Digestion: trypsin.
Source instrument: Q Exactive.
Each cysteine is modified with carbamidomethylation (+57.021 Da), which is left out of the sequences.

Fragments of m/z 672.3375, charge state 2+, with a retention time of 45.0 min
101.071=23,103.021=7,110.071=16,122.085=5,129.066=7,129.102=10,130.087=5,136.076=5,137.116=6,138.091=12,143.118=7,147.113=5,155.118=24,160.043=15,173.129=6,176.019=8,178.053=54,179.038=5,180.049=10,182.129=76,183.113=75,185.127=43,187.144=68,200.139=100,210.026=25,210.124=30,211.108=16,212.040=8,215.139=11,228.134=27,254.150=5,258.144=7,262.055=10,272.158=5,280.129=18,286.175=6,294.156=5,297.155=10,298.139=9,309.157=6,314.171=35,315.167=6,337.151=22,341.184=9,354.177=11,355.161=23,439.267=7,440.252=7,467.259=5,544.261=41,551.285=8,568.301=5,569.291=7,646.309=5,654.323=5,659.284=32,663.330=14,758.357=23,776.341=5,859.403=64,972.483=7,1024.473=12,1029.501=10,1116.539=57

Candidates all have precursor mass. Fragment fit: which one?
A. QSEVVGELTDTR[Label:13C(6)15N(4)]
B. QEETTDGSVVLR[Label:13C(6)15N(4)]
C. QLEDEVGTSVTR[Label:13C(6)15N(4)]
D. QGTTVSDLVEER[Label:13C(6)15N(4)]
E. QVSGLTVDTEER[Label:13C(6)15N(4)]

E - QVSGLTVDTEER[Label:13C(6)15N(4)]. Looking at matched b and y ions, we get 2 for A, 1 for B, 2 for C, 2 for D and 11 for E.

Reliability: almost certain, 99%
Peak identities: 101.07 a1; 185.13 y1; 187.14 int LT-CO; 200.14 a2; 210.12 b2-H2O; 211.11 b2-NH3; 215.14 int LT; 228.13 b2; 254.15 int GLT-H2O; 258.14 int SGL; 272.16 int GLT; 297.16 b3-H2O; 298.14 b3-NH3; 314.17 y2; 315.17 b3; 354.18 b4-H2O; 355.16 b4-NH3; 467.26 b5-H2O; 544.26 y4; 568.30 b6-H2O; 569.29 b6-NH3; 659.28 y5; 663.33 precursor-H2O++; 758.36 y6; 859.40 y7; 972.48 y8; 1029.50 y9; 1116.54 y10